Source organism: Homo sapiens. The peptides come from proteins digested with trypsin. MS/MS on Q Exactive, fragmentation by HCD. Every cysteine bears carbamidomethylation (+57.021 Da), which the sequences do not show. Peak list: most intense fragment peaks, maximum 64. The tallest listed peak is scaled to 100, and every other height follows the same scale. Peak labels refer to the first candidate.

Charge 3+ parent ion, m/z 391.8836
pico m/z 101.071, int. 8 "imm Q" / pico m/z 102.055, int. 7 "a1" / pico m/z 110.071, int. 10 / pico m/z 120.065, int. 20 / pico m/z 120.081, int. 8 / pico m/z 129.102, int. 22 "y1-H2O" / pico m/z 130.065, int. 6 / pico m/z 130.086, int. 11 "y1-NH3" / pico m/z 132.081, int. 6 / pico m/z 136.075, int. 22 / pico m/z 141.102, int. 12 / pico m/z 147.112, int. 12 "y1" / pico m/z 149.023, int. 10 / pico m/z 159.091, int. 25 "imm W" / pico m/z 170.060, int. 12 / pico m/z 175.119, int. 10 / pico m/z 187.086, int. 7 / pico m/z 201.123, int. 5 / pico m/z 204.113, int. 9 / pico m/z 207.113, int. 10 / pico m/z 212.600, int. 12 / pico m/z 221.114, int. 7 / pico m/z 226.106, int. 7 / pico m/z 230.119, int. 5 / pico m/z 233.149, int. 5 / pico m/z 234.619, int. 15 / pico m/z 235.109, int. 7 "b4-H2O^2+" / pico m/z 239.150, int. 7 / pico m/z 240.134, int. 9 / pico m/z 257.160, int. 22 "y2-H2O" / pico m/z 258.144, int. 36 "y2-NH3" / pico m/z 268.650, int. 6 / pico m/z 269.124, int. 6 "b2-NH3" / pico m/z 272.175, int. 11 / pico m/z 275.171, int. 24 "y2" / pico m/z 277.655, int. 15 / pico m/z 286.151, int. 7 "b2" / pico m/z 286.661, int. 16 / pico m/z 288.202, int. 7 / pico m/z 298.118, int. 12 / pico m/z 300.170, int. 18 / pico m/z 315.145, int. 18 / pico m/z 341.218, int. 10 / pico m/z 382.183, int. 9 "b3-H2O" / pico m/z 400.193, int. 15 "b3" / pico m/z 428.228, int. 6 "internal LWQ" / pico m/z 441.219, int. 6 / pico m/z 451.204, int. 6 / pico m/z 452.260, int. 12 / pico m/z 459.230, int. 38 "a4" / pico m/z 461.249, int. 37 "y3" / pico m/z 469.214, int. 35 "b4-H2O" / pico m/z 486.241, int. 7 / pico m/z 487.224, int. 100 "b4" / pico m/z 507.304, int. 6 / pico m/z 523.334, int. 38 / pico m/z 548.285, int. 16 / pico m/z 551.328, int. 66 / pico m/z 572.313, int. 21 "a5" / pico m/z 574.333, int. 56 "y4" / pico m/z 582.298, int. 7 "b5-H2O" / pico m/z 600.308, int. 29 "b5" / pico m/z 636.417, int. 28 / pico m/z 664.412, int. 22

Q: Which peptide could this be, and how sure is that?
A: ERNSILWQK
Estimated confidence: near certain
Close rivals: none found

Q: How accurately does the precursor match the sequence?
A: The computed m/z is 391.8840; the error is therefore -1.1 ppm.

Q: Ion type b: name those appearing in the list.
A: b2, b3, b4 and b5.

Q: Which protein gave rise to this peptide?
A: Titin (TTN, Q8WZ42), residues 28724 to 28732.

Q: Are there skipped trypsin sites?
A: Yes, 1: after R2.